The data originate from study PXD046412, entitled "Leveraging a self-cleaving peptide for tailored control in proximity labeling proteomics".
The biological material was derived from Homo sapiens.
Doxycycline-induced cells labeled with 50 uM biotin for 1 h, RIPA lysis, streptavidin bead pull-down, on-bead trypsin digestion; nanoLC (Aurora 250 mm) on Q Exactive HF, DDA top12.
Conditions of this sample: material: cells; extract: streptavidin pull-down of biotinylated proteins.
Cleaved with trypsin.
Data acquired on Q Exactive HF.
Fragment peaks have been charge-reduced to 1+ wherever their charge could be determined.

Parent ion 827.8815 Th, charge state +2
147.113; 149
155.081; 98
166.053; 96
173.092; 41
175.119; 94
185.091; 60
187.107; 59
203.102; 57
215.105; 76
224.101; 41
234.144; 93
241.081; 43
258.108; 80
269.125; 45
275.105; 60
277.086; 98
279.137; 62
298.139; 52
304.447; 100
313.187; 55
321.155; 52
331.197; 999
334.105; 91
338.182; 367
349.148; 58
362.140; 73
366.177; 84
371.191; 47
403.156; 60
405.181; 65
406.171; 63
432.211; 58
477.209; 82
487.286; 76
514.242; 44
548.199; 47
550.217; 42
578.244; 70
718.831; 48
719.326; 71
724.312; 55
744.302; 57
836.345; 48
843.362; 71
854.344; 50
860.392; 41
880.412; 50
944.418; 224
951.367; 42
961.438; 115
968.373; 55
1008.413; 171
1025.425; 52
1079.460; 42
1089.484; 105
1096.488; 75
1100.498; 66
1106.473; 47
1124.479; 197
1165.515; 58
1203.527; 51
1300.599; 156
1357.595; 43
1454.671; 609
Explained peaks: 147.113 = y1, 234.144 = y2, 331.197 = y3, 487.286 = y5, 860.392 = y8, 961.438 = y9, 1300.599 = y13, 1454.671 = y15, 298.139 = b3, 313.187 = y3-H2O, 843.362 = y8-NH3, 944.418 = y9-NH3, 718.831 = y15-H2O^2+, 719.326 = y15-NH3^2+, 173.092 = a2, 155.081 = internal PG, 185.091 = internal PS, 269.125 = internal GPN, 366.177 = internal PGPN
Hits:
#1 EAPGPNGATEEDGVPSK 0.99
Modified residues: none
Elemental formula: C68H107N19O29
Precursor mass error: +0.1 ppm
Protein: Choline-phosphate cytidylyltransferase A (PCYT1A, P49585)
Residues: 17-33
Neutral mass: 1653.748 Da